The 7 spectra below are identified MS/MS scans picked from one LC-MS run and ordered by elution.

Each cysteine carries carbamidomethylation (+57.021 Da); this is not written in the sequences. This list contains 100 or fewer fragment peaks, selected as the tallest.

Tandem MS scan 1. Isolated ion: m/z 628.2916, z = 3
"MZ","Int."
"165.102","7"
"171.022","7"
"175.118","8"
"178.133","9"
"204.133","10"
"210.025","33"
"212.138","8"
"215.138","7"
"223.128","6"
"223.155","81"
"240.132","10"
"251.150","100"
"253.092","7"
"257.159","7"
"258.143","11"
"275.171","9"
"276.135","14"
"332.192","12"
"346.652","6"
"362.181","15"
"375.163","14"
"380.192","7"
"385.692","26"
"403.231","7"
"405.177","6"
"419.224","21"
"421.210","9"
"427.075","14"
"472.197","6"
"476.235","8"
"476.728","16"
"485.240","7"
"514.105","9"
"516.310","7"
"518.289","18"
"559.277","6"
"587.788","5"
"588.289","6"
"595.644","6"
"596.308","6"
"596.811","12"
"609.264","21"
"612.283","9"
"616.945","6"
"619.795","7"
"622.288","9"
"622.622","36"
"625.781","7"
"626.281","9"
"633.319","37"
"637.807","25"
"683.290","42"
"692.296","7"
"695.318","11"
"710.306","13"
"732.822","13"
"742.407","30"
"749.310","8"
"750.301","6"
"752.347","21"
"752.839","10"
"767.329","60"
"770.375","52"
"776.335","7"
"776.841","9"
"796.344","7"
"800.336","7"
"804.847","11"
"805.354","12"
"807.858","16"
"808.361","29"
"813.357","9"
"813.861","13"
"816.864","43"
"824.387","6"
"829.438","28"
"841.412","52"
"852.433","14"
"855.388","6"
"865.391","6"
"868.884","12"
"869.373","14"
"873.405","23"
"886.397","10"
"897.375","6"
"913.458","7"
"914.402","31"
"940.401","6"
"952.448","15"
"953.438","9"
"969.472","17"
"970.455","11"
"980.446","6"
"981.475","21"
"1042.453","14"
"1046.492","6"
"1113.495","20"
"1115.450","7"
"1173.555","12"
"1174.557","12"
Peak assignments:
- 275.171: y2 +QK
- 332.192: y3 +G
- 419.224: y4 +S
- 518.289: y5 +V
- 633.319: y6 +D
- 770.375: y7 +H
- 385.692: y7++
- 841.412: y8 +A
- 421.210: y8++
- 969.472: y9 +Q
- 485.240: y9++
- 1173.555: y11 +GF
- 637.807: y12++ +T
- 695.318: y13++ +D
- 752.347: y14++ +N
- 816.864: y15++ +E
- 873.405: y16++ +L
- 251.150: b2 +HL
- 380.192: b3 +E
- 609.264: b5 +ND
- 710.306: b6 +T
- 767.329: b7 +G
- 914.402: b8 +F
- 1042.453: b9 +Q
- 1113.495: b10 +A
- 625.781: b11++ +H
- 683.290: b12++ +D
- 732.822: b13++ +V
- 776.335: b14++ +S
- 804.847: b15++ +G
- 868.884: b16++ +Q
- 257.159: y2-H2O
- 258.143: y2-NH3
- 824.387: y8-NH3
- 952.448: y9-NH3
- 476.235: y9-H2O++
- 476.728: y9-NH3++
- 807.858: y15-H2O++
- 808.361: y15-NH3++
- 362.181: b3-H2O
- 692.296: b6-H2O
- 346.652: b6-H2O++
- 749.310: b7-H2O
- 750.301: b7-NH3
- 375.163: b7-H2O++
- 897.375: b8-NH3
- 796.344: b15-NH3++
- 223.155: a2
- 886.397: a8
- 622.288: parent-H2O+++
- 622.622: parent-NH3+++
- 253.092: internal HD
- 276.135: internal FQ
- 626.281: b11++ iso1
- 776.841: b14++ iso1
- 805.354: b15++ iso1
- 1174.557: y11 iso1
Sequence: HLENDTGFQAHDVSGQK
Match confidence: 0.99
Calculated monoisotopic mass: 1881.8606 Da
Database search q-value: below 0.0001
Measured neutral mass: 1881.853 Da

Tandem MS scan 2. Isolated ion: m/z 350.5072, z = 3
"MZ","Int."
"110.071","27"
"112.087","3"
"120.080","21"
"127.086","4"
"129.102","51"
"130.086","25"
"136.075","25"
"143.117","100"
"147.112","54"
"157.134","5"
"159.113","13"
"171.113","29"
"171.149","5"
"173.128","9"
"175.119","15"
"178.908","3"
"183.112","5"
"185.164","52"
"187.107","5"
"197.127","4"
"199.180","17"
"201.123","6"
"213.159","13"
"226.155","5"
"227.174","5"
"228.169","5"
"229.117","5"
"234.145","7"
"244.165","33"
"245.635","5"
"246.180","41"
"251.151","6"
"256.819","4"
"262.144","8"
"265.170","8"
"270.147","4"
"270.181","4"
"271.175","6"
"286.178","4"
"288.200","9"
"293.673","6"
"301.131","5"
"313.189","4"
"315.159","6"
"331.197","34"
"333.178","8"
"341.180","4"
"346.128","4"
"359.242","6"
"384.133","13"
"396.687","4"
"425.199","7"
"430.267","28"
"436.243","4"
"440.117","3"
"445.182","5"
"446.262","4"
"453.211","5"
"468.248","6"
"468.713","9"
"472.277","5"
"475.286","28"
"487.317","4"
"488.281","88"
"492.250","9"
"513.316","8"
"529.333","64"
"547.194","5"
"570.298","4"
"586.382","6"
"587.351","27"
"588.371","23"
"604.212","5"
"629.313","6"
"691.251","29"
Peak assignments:
- 147.112: y1 +K
- 246.180: y2 +V
- 492.250: y4 +MD
- 629.313: y5 +H
- 315.159: y5++
- 396.687: y6++ +Y
- 425.199: y7++ +G
- 468.713: y8++ +S
- 201.123: b2 +LS
- 129.102: y1-H2O
- 130.086: y1-NH3
- 228.169: y2-H2O
- 183.112: b2-H2O
- 173.128: a2
- 384.133: internal HMD
- 445.182: internal SGYH
- 547.194: internal YHMD
- 110.071: imm H
- 136.075: imm Y
Sequence: LSGYHMDVK
Match confidence: 0.99
Calculated monoisotopic mass: 1048.5012 Da
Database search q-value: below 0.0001
From protein: Zinc finger CCCH type, antiviral 1 (Zc3hav1, G3HH79)
Measured neutral mass: 1048.500 Da
Further peaks fit a co-eluting peptide: GLVVSPK, charge 2, m/z 350.22; its peaks: b2 171.113, y2 244.165, b3 270.181, y3 331.197, y4 430.267, y5 529.333

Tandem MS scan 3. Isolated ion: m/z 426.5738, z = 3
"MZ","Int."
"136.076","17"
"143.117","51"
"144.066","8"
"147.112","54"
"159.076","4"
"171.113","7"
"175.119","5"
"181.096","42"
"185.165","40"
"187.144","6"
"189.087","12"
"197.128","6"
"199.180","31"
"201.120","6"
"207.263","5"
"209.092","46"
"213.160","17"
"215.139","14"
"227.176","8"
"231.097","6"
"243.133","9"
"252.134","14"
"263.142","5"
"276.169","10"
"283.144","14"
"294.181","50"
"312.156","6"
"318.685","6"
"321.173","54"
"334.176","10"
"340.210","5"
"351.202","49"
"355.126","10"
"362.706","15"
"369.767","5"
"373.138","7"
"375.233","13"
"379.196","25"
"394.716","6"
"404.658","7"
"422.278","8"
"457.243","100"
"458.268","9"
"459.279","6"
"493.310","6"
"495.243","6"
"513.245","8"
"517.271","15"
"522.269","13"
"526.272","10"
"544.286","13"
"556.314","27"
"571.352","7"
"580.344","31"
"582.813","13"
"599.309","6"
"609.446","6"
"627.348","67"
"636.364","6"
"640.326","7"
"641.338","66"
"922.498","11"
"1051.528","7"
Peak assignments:
- 147.112: y1 +K
- 422.278: y3 +FK
- 493.310: y4 +A
- 580.344: y5 +S
- 340.210: y6++ +V
- 922.498: y8 +EN
- 1051.528: y9 +E
- 526.272: y9++
- 582.813: y10++ +L
- 227.176: b2 +LL
- 599.309: b5 +EEN
- 517.271: y9-H2O++
- 199.180: a2
Sequence: LLEENVSAFKK
Match confidence: 0.98
Calculated monoisotopic mass: 1276.7027 Da
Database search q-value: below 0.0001
Measured neutral mass: 1276.700 Da

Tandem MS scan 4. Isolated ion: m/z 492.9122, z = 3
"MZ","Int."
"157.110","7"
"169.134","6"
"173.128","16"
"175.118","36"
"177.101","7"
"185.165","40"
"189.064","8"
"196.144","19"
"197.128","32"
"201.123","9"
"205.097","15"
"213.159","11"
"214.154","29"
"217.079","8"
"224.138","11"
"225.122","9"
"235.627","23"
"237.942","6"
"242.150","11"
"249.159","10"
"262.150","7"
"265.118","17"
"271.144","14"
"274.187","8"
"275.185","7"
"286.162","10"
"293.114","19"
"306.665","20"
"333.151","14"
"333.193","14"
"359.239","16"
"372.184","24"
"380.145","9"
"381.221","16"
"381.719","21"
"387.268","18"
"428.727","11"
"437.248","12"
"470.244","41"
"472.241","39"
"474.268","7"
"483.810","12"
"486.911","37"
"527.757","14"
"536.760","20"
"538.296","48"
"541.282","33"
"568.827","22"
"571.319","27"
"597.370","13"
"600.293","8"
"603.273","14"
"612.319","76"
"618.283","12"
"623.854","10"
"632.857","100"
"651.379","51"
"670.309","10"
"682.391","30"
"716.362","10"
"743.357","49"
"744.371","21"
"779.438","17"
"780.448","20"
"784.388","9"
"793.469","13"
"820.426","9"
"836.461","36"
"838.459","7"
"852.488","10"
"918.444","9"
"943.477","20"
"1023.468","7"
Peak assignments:
- 175.118: y1 +R
- 262.150: y2 +S
- 470.244: y4 +HA
- 235.627: y4++
- 541.282: y5 +A
- 271.144: y5++
- 612.319: y6 +A
- 306.665: y6++
- 743.357: y7 +M
- 372.184: y7++
- 428.727: y8++ +L
- 943.477: y9 +S
- 472.241: y9++
- 536.760: y10++ +E
- 242.150: b2 +QL
- 157.110: y1-H2O
- 527.757: y10-H2O++
- 224.138: b2-H2O
- 225.122: b2-NH3
- 603.273: b5-H2O
- 716.362: b6-H2O
- 918.444: b8-H2O
- 214.154: a2
- 486.911: parent-H2O+++
- 380.145: internal YES
Sequence: QLYESLMAAHASR
Match confidence: 0.99
Calculated monoisotopic mass: 1475.7191 Da
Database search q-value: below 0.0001
Measured neutral mass: 1475.715 Da
Further peaks fit a co-eluting peptide: FGQLTYVR, charge 2, m/z 492.27; its peaks: b2 205.097, y2 274.187, y3 437.248, y4 538.296, y5 651.379, y6 779.438, y7 836.461

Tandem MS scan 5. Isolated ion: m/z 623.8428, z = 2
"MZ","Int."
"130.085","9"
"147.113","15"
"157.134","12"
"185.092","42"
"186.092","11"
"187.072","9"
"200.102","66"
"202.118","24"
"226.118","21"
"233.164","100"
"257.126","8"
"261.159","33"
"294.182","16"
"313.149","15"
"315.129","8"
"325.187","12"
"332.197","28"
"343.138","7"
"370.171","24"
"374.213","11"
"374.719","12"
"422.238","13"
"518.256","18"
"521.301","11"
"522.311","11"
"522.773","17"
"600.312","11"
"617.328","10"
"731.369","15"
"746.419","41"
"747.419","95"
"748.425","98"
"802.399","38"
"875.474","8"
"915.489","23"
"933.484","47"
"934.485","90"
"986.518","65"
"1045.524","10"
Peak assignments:
- 147.113: y1 +K
- 518.256: y5
- 617.328: y6 +V
- 731.369: y7 +N
- 802.399: y8 +A
- 915.489: y9 +L
- 986.518: y10 +A
- 261.159: b2 +FI
- 332.197: b3 +A
- 130.085: y1-NH3
- 233.164: a2
- 315.129: internal NAE
Sequence: FIALANVGNAEK
Match confidence: 0.99
Calculated monoisotopic mass: 1245.6717 Da
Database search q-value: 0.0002
Measured neutral mass: 1245.671 Da

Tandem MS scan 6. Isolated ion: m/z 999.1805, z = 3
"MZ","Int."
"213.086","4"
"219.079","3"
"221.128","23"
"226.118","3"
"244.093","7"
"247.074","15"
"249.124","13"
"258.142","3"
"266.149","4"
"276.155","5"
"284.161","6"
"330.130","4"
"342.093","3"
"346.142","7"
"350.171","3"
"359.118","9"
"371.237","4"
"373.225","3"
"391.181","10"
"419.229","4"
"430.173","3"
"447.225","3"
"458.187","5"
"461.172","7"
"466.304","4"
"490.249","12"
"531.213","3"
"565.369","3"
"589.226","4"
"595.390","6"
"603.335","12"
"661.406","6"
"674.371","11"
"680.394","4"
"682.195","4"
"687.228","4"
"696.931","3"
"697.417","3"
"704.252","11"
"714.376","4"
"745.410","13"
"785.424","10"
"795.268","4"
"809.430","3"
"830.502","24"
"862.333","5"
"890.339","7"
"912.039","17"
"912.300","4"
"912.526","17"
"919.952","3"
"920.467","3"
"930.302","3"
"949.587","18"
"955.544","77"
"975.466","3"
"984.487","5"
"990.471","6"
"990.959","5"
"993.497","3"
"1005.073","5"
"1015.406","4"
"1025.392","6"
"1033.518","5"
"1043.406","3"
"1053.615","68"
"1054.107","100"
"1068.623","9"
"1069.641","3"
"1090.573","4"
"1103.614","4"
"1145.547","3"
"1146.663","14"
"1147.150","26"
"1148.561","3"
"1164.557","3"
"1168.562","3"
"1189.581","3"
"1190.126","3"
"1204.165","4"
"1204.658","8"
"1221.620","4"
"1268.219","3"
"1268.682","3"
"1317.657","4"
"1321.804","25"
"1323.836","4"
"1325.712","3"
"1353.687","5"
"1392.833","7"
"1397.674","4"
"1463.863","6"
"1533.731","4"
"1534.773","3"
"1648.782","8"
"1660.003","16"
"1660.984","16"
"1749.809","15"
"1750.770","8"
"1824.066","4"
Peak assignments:
- 595.390: y5
- 949.587: y9
- 1321.804: y12 +PFK
- 661.406: y12++
- 1392.833: y13 +A
- 696.931: y13++
- 1463.863: y14 +A
- 1660.003: y16 +PV
- 830.502: y16++
- 912.039: y17++ +Y
- 1005.073: y19++ +SV
- 1053.615: y20++ +P
- 1146.663: y21++ +W
- 1204.165: y22++ +D
- 1325.712: y24++ +DQ
- 247.074: b2 +MD
- 346.142: b3 +V
- 461.172: b4 +D
- 589.226: b5 +Q
- 704.252: b6 +D
- 890.339: b7 +W
- 687.228: b6-NH3
- 219.079: a2
- 993.497: parent-NH3+++
- 266.149: internal PSV-H2O
- 284.161: internal PSV
- 330.130: internal DVD
- 350.171: internal SVY
- 359.118: internal DQD
- 373.225: internal PFK
- 430.173: internal QDW
- 447.225: internal PSVY
- 458.187: internal DVDQ
- 1204.658: y22++ iso1
Sequence: MDVDQDWPSVYPVAAPFKPSAVPLPIR
Match confidence: 0.99
Calculated monoisotopic mass: 2994.5314 Da
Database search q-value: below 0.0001
Measured neutral mass: 2994.520 Da

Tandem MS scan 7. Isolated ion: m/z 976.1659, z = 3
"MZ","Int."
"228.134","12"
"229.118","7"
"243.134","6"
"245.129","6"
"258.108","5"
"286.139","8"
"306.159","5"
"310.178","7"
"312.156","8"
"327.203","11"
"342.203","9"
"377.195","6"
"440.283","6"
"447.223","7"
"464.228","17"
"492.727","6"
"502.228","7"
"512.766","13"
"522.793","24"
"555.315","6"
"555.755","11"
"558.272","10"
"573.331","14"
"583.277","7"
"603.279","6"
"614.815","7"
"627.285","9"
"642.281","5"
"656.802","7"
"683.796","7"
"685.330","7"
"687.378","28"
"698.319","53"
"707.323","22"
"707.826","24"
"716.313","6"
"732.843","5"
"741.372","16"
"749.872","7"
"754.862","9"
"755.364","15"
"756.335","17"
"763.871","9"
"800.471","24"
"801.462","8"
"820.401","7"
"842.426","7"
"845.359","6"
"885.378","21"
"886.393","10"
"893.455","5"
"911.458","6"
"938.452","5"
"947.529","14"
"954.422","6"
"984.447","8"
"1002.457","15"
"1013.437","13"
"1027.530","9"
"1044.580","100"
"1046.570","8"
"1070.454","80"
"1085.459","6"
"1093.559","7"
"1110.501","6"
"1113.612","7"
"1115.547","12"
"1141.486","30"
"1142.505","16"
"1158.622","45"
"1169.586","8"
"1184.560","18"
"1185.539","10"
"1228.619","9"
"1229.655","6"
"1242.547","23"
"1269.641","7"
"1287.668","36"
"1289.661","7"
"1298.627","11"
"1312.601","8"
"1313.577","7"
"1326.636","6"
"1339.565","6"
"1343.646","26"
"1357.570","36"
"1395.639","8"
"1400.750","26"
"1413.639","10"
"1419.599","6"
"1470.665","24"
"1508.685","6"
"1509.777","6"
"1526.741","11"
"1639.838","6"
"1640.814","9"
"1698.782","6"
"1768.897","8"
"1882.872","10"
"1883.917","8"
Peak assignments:
- 573.331: y5
- 687.378: y6 +N
- 800.471: y7 +L
- 947.529: y8 +F
- 1044.580: y9 +P
- 522.793: y9++
- 1158.622: y10 +N
- 1287.668: y11 +E
- 1400.750: y12 +I
- 286.139: b3 +LGD
- 583.277: b6 +PAE
- 954.422: b9 +YAH
- 1085.459: b10 +M
- 1184.560: b11 +V
- 1312.601: b12 +Q
- 656.802: b12++
- 1413.639: b13 +T
- 707.323: b13++
- 1526.741: b14 +I
- 763.871: b14++
- 1639.838: b15 +I
- 820.401: b15++
- 1882.872: b17 +EN
- 555.315: y5-H2O
- 1269.641: y11-H2O
- 1046.570: y18-H2O++
- 1228.619: y21-NH3++
- 1395.639: b13-H2O
- 698.319: b13-H2O++
- 754.862: b14-H2O++
- 755.364: b14-NH3++
- 229.118: internal EV
- 243.134: internal IE
- 245.129: internal PF
- 342.203: internal EVI
- 707.826: b13++ iso1
Sequence: LGDPAEYAHMVQTIIENPFLNGEVIR
Match confidence: 0.99
Calculated monoisotopic mass: 2925.4695 Da
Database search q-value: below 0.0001
Measured neutral mass: 2925.476 Da
Further peaks fit a co-eluting peptide: QVVIDGETCLLDILDTAGLEEYSAM[+15.9949]R, charge 3, m/z 976.46; its peaks: b2 228.134, b3 327.203, b4 440.283, b7 741.372, b8 842.426, b9 1002.457, y10 1142.505, b12 1343.646

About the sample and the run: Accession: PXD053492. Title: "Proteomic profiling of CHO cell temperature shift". Sample: Cricetulus griseus. The proteins had been digested by trypsin. Spectra were acquired by HCD fragmentation; the instrument was Orbitrap Eclipse.